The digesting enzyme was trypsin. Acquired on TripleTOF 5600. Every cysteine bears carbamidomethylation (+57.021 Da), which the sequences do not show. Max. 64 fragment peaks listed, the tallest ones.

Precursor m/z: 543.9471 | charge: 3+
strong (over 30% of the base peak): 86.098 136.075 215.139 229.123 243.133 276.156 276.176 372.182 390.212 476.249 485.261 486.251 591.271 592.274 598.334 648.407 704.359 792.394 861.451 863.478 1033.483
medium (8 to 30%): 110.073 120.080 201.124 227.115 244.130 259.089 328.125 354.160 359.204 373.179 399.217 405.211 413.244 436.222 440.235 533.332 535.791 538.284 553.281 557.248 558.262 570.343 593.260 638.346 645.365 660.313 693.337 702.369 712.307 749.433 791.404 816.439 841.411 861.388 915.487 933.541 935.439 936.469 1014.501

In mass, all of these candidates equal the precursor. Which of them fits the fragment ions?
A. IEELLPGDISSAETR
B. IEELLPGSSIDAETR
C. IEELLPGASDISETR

The answer is B.

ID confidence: 99%
Peaks accounted for:
y3 405.211
y4 476.249
y5 591.271
y6 704.359
y7 791.404
y9 935.439
b2 243.133
b3 372.182
b4 485.261
b5 598.334
y8-NH3 861.388
y10-H2O 1014.501
b3-H2O 354.160
a2 215.139
precursor-NH3+++ 538.284
imm L/I 86.098